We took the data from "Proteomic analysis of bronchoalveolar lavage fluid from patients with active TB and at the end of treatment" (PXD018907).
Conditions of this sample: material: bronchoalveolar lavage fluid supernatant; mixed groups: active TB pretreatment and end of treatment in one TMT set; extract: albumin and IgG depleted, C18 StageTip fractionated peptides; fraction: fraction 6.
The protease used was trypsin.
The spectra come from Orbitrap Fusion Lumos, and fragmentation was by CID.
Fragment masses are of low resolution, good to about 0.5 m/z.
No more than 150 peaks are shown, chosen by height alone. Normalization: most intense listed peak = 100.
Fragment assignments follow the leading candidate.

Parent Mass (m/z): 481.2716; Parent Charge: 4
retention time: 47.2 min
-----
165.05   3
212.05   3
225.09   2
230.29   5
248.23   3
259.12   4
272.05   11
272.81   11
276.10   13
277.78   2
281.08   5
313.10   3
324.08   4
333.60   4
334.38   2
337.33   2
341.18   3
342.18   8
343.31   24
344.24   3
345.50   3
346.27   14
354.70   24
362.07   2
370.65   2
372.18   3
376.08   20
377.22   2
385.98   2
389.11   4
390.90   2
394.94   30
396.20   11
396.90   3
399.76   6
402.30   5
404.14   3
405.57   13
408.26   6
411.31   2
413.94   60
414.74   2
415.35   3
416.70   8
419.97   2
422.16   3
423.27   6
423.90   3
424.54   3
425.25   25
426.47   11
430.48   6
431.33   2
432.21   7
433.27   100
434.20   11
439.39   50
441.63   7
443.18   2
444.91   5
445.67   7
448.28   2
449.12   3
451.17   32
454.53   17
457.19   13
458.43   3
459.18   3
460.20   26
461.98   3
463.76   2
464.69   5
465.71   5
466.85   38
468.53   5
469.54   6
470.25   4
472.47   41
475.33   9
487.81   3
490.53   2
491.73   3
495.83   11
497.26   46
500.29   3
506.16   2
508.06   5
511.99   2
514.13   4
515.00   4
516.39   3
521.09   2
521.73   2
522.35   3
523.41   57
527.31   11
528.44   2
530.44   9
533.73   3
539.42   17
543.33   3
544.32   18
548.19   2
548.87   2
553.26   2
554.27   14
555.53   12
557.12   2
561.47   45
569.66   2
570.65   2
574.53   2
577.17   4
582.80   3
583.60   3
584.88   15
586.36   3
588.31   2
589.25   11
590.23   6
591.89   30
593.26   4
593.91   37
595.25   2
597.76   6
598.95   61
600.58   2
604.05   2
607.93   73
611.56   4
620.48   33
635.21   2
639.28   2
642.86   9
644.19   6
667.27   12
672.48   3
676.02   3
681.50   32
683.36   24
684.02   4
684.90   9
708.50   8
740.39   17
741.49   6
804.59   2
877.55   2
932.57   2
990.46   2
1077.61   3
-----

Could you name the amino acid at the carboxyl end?
That is lysine (K).

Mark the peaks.
y2 433.27
b9(2+) 607.93
b9-H2O(2+) 598.95
y9(3+) 413.94
y7(2+) 523.41
b6(2+) 439.39
b11(3+) 497.26
y3 561.47
y6(2+) 466.85
y9(2+) 620.48
b10(2+) 681.50
y8(2+) 591.89
y8(3+) 394.94
b1 343.31
y4(2+) 354.70
b4 683.36
y3-NH3 544.32
b5 740.39
b8(2+) 539.42
b3 554.27
b9(3+) 405.57
y10(3+) 457.19
b7(2+) 495.83
y2 M+1 434.20
y12(3+) 527.31
y10(2+) 684.90
b8-H2O(2+) 530.44
b5 M+1 741.49
b8 1077.61
y6 932.57
b7 990.46
b6 877.55

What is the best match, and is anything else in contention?
(+229.16)-IPNEGHISHFQGK(+229.16)
Reliability: near certain, 99%
Not ruled out: nothing close